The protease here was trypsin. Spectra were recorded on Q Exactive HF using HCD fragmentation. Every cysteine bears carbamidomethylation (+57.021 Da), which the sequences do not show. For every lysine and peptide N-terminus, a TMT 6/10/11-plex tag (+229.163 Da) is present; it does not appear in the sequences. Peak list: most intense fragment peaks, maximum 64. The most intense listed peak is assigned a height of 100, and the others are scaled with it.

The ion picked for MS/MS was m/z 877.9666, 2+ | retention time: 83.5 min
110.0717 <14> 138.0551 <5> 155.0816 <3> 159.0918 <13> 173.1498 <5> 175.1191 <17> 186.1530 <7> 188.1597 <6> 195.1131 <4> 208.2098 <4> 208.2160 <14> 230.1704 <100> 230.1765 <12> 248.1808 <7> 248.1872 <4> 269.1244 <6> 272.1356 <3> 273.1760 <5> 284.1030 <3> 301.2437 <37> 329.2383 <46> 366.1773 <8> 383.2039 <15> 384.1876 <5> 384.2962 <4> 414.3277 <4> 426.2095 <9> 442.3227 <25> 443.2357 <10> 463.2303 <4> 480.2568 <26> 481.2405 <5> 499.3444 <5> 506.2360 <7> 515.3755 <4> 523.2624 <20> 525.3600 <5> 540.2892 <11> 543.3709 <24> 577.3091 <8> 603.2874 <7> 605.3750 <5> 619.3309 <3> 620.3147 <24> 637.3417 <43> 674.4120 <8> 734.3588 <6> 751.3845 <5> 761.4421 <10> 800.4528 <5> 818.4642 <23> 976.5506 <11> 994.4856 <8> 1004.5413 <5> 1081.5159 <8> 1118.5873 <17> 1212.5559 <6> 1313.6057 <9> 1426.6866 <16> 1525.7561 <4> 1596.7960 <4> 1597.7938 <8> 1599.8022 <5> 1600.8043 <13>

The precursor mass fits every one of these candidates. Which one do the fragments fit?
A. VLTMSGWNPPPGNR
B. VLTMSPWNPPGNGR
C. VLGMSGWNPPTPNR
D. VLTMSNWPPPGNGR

Candidate A, VLTMSGWNPPPGNR.

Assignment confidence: secure
Ion assignments: {"y1": 175.1191, "y4": 443.2357, "y5": 540.2892, "y6": 637.3417, "y7": 751.3845, "y9": 994.4856, "y10": 1081.5159, "y11": 1212.5559, "y12": 1313.6057, "y13": 1426.6866, "b1": 329.2383, "b2": 442.3227, "b3": 543.3709, "b4": 674.4120, "b5": 761.4421, "b6": 818.4642, "b7": 1004.5413, "b8": 1118.5873, "y2-NH3": 272.1356, "y4-NH3": 426.2095, "y5-NH3": 523.2624, "y6-NH3": 620.3147, "y7-NH3": 734.3588, "b3-H2O": 525.3600, "b6-H2O": 800.4528, "a1": 301.2437, "a2": 414.3277, "a3": 515.3755, "a7": 976.5506, "int(PG)": 155.0816, "int(PP)": 195.1131, "int(PGN)": 269.1244, "int(PPGN)": 366.1773, "int(PPPGN)": 463.2303, "imm W": 159.0918, "whole tag": 230.1704}